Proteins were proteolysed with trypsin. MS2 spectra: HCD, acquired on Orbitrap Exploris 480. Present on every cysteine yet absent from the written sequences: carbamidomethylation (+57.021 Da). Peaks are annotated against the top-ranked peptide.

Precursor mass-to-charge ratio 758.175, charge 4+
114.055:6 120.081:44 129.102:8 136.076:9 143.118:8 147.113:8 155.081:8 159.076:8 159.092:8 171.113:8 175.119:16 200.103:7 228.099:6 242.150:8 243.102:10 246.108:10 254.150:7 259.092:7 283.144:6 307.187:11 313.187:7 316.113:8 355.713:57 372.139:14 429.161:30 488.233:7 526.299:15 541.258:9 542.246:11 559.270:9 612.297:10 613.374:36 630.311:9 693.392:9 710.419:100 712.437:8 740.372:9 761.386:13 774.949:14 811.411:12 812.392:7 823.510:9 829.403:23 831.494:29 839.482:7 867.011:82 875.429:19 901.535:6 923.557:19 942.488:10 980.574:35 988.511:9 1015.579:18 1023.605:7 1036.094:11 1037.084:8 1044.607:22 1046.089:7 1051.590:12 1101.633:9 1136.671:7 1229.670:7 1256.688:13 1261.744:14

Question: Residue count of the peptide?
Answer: 28 amino acid residues.

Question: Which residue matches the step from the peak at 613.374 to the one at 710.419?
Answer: The spacing comes out at 97.045. That corresponds to proline (P), residue mass 97.053.

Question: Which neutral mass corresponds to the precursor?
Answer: 3028.671 Da, the result of (m/z minus 1.00728) times 4.

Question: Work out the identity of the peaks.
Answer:
159.076,b(2)
175.119,y(1)
200.103,internal AQ
228.099,b(3)-H2O
242.150,internal LQ
246.108,b(3)
307.187,y(5)++
313.187,internal QAL
355.713,y(6)++
488.233,b(5)
541.258,b(6)-H2O
559.270,b(6)
612.297,b(7)-H2O
613.374,y(5)
630.311,b(7)
693.392,y(6)-NH3
710.419,y(6)
774.949,y(13)++
823.510,y(7)
829.403,b(9)
831.494,y(14)++
867.011,y(15)++
923.557,y(16)++
942.488,b(10)
980.574,y(17)++
1036.094,y(18)-NH3++
1044.607,y(18)++
1136.671,y(20)++
1261.744,y(11)

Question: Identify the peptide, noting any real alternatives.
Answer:
#1 TGSLEAAQALQNLALMRPELVIPPVLER | 0.99

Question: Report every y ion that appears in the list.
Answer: y1, y5, y6, y7, y11, y13, y14, y15, y16, y17, y18 and y20.

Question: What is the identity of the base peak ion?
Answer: The peak at m/z 710.419 belongs to y(6), i.e. the last 6 residues (PPVLER), charge 1+.

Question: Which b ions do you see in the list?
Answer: b2, b3, b5, b6, b7, b9 and b10.